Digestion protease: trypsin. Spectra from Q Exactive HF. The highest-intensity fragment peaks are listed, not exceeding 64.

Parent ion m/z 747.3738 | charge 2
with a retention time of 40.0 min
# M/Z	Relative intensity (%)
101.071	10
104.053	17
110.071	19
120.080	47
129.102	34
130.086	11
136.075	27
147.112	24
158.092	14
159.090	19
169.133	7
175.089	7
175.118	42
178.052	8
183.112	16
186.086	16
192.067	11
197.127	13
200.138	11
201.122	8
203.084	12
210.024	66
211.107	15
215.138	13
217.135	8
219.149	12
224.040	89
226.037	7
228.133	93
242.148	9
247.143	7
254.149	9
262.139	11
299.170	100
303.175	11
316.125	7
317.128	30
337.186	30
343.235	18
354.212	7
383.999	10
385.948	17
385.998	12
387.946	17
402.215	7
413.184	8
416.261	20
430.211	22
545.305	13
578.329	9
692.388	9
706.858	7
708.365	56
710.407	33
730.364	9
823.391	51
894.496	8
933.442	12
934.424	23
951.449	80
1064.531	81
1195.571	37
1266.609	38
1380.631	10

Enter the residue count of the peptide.
Residues: 12.

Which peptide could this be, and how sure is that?
INAMLQDYELQR
Reliability: 99%

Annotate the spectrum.
ion	m/z
Q immonium	101.07
M immonium	104.05
Y immonium	136.08
y1-NH3	158.09
internal AM-CO	175.09
y1	175.12
internal NA	186.09
a2	200.14
internal AM	203.08
b2-NH3	211.11
b2	228.13
internal LQ	242.15
b3	299.17
y2	303.18
internal NAM	317.13
a4	402.22
b4-NH3	413.18
y3	416.26
b4	430.21
y4	545.31
y5	708.37
y6	823.39
y7-H2O	933.44
y7-NH3	934.42
y7	951.45
y8	1064.53
y9	1195.57
y10	1266.61

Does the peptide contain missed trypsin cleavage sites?
Missed cleavages: none.

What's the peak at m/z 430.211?
The ion observed at m/z 430.211 is b4. It represents the first 4 residues (INAM), charge 1+.

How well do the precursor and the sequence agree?
The calculated value is m/z 747.3745, and the resulting error is -0.9 ppm.